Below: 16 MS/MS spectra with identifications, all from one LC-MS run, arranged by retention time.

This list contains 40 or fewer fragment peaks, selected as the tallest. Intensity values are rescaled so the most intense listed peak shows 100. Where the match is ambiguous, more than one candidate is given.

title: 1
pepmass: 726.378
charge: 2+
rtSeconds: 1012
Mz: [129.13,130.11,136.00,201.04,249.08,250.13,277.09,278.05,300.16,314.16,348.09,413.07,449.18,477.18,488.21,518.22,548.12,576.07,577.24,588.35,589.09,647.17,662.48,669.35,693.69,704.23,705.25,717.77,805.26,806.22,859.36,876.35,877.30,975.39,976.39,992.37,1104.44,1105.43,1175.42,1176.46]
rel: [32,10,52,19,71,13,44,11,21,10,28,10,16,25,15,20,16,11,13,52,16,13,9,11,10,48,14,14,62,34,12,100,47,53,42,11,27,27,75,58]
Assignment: YLAEVATGENRTK
Confidence in the match: 0.99
Fragment matches:
249.08 → a2
277.09 → b2
348.09 → b3
449.18 → a4
477.18 → b4
488.21 → y9^2
518.22 → y4
548.12 → a5
576.07 → b5
588.35 → y11^2
647.17 → b6 or y5
704.23 → y6
705.25 → y6 M+1
805.26 → y7
806.22 → y7 M+1
859.36 → y8-17
876.35 → y8
877.30 → y8 M+1
975.39 → y9
976.39 → y9 M+1
1104.44 → y10
1175.42 → y11
1176.46 → y11 M+1

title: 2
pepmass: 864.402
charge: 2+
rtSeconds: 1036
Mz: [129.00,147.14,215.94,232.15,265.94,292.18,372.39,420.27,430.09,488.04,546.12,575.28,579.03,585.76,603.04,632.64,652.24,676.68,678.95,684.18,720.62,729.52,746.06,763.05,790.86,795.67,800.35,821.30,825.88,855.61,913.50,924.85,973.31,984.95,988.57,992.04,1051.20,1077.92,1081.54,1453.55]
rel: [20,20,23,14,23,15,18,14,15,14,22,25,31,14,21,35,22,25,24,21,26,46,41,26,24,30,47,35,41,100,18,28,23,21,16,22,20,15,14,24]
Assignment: QSGEFKDEEETVTTK
Confidence in the match: 0.90
Fragment matches:
129.00 → y1-18
147.14 → y1
215.94 → b2
800.35 → y14^2
855.61 → precursor-18^2

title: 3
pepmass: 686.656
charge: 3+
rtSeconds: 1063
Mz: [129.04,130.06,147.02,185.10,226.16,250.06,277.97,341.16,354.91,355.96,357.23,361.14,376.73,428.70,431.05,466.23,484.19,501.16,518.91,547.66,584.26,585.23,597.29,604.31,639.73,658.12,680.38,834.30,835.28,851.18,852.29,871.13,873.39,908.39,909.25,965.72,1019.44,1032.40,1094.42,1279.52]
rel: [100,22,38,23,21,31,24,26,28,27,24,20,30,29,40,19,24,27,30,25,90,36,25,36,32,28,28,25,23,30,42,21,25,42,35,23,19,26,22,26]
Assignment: (+42.01)-AADRQPVAGMEENKENEK
Confidence in the match: 0.99
Fragment matches:
129.04 → y1-18
147.02 → y1
185.10 → b2
341.16 → b6^2
501.16 → y4-18
584.26 → b5
585.23 → b5 M+1
604.31 → y10^2
639.73 → y11^2
834.30 → b8-17
851.18 → b8
871.13 → y15-18^2
873.39 → y7-17
908.39 → b9
1019.44 → y8
1279.52 → b12-18

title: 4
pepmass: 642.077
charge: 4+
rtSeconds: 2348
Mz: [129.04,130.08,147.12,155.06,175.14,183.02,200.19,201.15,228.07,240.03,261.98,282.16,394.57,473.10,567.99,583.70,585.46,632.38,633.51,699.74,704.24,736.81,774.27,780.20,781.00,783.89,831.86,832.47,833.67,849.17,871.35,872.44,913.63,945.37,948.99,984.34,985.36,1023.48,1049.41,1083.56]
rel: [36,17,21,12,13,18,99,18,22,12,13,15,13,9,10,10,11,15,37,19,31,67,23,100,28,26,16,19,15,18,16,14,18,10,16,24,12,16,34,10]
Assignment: NILQEAAKQDDHEQLKGELTER
Confidence in the match: 0.90
Fragment matches:
175.14 → y1
200.19 → a2
228.07 → b2
699.74 → y18^3
704.24 → y6
780.20 → y20^3
832.47 → y7
849.17 → y14^2
913.63 → y15^2
945.37 → y8
948.99 → y16^2
984.34 → y17^2
1049.41 → y18^2
1083.56 → a10

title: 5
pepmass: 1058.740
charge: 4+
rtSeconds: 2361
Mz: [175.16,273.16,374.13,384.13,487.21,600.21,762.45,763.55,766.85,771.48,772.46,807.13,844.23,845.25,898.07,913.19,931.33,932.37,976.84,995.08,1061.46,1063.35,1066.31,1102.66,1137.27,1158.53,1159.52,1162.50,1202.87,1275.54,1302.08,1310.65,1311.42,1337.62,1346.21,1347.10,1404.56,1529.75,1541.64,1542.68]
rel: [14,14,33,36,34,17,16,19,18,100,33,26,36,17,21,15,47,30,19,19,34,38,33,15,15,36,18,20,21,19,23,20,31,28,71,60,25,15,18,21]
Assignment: SNQSNKYEDPASNSEVTHSQSNSQAPTGQVQSDEIIAQR
Confidence in the match: 0.90
Fragment matches:
175.16 → y1
374.13 → y3
487.21 → y4
600.21 → y5
771.48 → y14^2
807.13 → y15^2
844.23 → y7
845.25 → y7 M+1
898.07 → b25^3 or y25-18^3
931.33 → y8
932.37 → y8 M+1
995.08 → b18^2
1066.31 → b9
1102.66 → b20^2
1158.53 → y10
1159.52 → y10 M+1
1202.87 → b22^2
1310.65 → b24^2
1346.21 → b25^2
1541.64 → y14

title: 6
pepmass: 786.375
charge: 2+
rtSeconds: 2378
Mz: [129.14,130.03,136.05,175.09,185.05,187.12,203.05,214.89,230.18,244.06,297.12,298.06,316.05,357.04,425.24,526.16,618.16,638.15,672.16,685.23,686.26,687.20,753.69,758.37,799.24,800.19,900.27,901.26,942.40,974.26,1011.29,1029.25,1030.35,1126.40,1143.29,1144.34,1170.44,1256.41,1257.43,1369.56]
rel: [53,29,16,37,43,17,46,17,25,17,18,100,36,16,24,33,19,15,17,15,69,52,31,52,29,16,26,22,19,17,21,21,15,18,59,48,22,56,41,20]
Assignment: TTILNETGSETKDY
Confidence in the match: 0.99
Fragment matches:
136.05 → Y immonium
175.09 → a2
185.05 → b2-18
203.05 → b2
297.12 → y2
298.06 → b3-18
316.05 → b3
425.24 → y3
526.16 → y4
638.15 → y5-17
672.16 → b6
685.23 → y12^2
799.24 → y7
800.19 → y7 M+1
900.27 → y8
1011.29 → y9-18
1029.25 → y9
1030.35 → y9 M+1
1126.40 → y10-17
1143.29 → y10
1144.34 → y10 M+1
1256.41 → y11
1257.43 → y11 M+1
1369.56 → y12

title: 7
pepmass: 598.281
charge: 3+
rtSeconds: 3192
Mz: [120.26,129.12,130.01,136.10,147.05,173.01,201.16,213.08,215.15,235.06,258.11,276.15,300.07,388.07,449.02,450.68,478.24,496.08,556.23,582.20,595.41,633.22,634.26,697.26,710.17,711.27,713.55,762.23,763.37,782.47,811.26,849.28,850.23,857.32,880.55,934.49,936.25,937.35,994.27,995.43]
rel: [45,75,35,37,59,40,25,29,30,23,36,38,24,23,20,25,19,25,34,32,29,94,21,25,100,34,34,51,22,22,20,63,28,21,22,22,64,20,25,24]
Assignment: KFGYVDFSSEEEVEK
Confidence in the match: 0.99
Fragment matches:
120.26 → F immonium
129.12 → y1-18
136.10 → Y immonium
147.05 → y1
258.11 → b2-18 or y2-18
276.15 → y2 or b2
478.24 → b4-18
496.08 → b4
595.41 → b5
633.22 → y5
634.26 → y5 M+1
710.17 → b6 or b12^2
762.23 → y6
763.37 → y6 M+1
849.28 → y7
850.23 → y7 M+1
857.32 → b7
936.25 → y8
937.35 → y8 M+1

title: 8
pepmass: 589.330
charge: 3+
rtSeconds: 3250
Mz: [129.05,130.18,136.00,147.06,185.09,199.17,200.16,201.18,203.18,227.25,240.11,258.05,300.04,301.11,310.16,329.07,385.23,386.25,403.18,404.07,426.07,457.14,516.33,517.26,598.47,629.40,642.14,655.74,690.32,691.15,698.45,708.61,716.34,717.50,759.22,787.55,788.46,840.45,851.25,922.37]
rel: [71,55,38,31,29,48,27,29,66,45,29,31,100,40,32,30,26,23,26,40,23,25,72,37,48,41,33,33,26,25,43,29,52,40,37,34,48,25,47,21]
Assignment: RFVLLSAQGSHIFYK
Confidence in the match: 0.99
Fragment matches:
129.05 → a1 or y1-18
136.00 → Y immonium
147.06 → y1
310.16 → y2
385.23 → b3-18 or b7-18^2
403.18 → b3
426.07 → y7^2
457.14 → y3
516.33 → b4
629.40 → b5
655.74 → b12^2
690.32 → y5-17
698.45 → b6-18
716.34 → b6
787.55 → b7

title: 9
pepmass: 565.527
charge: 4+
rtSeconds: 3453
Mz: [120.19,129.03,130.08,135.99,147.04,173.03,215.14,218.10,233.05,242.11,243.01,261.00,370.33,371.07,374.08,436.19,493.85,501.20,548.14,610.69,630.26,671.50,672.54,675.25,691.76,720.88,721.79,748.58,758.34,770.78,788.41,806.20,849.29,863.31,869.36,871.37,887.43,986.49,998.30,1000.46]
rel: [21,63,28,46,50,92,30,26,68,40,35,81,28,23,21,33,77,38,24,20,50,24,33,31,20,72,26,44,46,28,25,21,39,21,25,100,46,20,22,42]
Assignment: VFDRNDYYTVHGGDALFAAK
Confidence in the match: 0.90
Fragment matches:
120.19 → F immonium
129.03 → y1-18
135.99 → Y immonium
147.04 → y1
218.10 → y2
374.08 → b6^2
436.19 → y4
493.85 → y10^2
675.25 → y13^2
720.88 → y19^3
849.29 → y9
871.37 → y16^2
986.49 → y10

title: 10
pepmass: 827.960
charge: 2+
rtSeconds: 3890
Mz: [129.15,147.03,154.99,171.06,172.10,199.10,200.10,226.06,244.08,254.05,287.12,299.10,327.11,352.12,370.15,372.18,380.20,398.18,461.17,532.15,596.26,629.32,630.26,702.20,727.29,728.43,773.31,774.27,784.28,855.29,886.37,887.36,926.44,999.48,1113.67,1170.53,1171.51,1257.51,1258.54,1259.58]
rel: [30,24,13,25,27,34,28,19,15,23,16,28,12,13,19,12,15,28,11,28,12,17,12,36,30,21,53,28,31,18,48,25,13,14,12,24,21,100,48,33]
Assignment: VVAQSGNIIAGIANEAK
Confidence in the match: 0.99
Fragment matches:
147.03 → y1
171.06 → a2
199.10 → b2
370.15 → a4
380.20 → b4-18
398.18 → b4
461.17 → y4
532.15 → y5
629.32 → y13^2
702.20 → y7
773.31 → y8
774.27 → y8 M+1
886.37 → y9
887.36 → y9 M+1
999.48 → y10
1113.67 → y11
1170.53 → y12
1171.51 → y12 M+1
1257.51 → y13
1258.54 → y13 M+1

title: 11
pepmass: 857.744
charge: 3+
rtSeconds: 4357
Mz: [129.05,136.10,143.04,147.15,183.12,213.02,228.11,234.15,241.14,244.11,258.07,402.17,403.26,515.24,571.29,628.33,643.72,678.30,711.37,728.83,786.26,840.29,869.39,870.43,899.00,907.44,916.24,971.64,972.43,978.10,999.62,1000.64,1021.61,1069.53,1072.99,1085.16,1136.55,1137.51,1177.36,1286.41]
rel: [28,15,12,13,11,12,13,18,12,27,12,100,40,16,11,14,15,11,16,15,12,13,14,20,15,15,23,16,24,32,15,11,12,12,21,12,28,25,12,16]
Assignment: NGPGFHNDMDSNSTVQEILIPASK
Confidence in the match: 0.90
Fragment matches:
129.05 → y1-18
147.15 → y1
234.15 → y2
241.14 → a3
258.07 → y5^2
402.17 → y4
515.24 → y5
628.33 → y6
643.72 → b12^2 or y12^2
678.30 → b13-18^2
728.83 → b14-18^2
870.43 → y8
972.43 → b18^2 or y18-18^2
1286.41 → b12

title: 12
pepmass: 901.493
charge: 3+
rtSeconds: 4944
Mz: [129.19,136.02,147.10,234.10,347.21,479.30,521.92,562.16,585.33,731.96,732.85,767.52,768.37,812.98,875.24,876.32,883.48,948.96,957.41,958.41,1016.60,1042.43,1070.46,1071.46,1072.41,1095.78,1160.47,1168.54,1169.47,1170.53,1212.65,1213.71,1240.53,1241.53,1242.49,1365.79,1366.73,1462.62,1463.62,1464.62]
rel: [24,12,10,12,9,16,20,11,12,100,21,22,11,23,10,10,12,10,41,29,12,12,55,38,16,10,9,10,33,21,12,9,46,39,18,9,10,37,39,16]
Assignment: IISREVSDGIVAPGYEDEALKILSK
Confidence in the match: 0.90
Fragment matches:
136.02 → Y immonium
147.10 → y1
234.10 → y2
347.21 → y3
479.30 → b9^2
585.33 → b11^2
731.96 → y13^2
767.52 → y14^2
883.48 → y8-18
957.41 → b9
958.41 → b9 M+1
1016.60 → y9
1042.43 → a10
1070.46 → b10
1071.46 → b10 M+1
1169.47 → b11
1170.53 → b11 M+1
1240.53 → b12
1241.53 → b12 M+1
1462.62 → y13
1463.62 → y13 M+1

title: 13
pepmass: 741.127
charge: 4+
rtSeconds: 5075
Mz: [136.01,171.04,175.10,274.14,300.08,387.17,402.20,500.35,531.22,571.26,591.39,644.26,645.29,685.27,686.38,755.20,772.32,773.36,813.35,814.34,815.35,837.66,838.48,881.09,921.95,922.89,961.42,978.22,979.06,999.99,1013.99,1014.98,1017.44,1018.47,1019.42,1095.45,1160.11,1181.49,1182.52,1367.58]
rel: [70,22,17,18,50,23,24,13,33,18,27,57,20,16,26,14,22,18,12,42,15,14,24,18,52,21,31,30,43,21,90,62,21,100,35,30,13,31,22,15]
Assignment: DEFAEDRIYRHLEPALAYQLELNR
Confidence in the match: 0.90
Fragment matches:
136.01 → Y immonium
175.10 → y1
402.20 → y3
531.22 → y4
591.39 → b14^3
644.26 → y5
645.29 → y5 M+1
755.20 → y6-17
772.32 → y6
837.66 → b13^2
921.95 → b15^2
978.22 → b16^2
1013.99 → b17^2
1095.45 → b18^2

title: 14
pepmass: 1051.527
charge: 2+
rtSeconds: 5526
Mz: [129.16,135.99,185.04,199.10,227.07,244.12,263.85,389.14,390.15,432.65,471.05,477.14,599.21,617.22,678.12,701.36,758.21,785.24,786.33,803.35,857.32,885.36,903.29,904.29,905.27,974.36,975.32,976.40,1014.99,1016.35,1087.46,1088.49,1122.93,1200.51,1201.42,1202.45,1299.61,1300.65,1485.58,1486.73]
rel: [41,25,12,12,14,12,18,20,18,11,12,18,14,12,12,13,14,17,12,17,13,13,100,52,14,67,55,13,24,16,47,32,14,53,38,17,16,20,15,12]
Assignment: SGQSEQWVLLAPESLSGDAK
Confidence in the match: 0.90
Fragment matches:
471.05 → b5-18
477.14 → y5
599.21 → b6-18
617.22 → b6
785.24 → b7-18
803.35 → b7
885.36 → y9-18 or b8-17
903.29 → y9
904.29 → y9 M+1
974.36 → y10
1087.46 → y11
1088.49 → y11 M+1
1200.51 → y12
1201.42 → y12 M+1
1299.61 → y13
1485.58 → y14
1486.73 → y14 M+1

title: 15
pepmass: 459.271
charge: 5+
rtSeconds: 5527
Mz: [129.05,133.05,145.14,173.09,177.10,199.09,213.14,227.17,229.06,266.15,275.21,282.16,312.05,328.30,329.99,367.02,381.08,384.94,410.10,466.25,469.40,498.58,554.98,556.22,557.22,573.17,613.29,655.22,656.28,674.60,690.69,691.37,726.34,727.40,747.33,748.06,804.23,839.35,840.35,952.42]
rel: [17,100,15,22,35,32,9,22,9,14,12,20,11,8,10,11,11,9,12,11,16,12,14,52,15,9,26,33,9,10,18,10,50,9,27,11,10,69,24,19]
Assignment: TAVETAILLLRIDDIVSGHKK
Confidence in the match: 0.99
Fragment matches:
145.14 → a2
173.09 → b2
275.21 → y2
328.30 → y6^2
384.94 → y7^2
469.40 → y4
556.22 → y5 or y10^2
573.17 → b6
655.22 → y6
656.28 → y6 M+1
674.60 → y18^3
691.37 → y12^2
747.33 → y13^2
804.23 → y14^2

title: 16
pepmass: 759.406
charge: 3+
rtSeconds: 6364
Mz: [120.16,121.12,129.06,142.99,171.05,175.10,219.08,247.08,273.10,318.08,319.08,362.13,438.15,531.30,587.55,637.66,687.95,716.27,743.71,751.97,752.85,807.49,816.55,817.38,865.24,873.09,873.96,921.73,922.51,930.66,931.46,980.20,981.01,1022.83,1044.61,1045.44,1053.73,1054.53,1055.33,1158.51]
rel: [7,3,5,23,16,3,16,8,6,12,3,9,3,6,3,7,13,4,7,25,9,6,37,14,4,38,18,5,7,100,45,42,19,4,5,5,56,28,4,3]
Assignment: AVFVDLEQTVIGEIRNGPYR
Confidence in the match: 0.99
Fragment matches:
120.16 → F immonium
142.99 → a2
171.05 → b2
175.10 → y1
318.08 → b3
438.15 → y7^2
531.30 → y9^2
637.66 → y11^2
687.95 → y12^2
751.97 → y13^2
807.49 → y14-18^2
816.55 → y14^2
873.09 → y15^2
930.66 → y16^2
980.20 → y17^2
1053.73 → y18^2

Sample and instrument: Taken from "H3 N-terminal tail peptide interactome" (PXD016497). Derived from Xenopus laevis. Sample details: material: egg extract; extract: biotinylated H3.3 N-terminal tail peptide pull-down, streptavidin beads. Cleaved with trypsin. Fragmentation: HCD; instrument: Orbitrap Fusion. The fragment scans are low resolution (about ±0.5 m/z).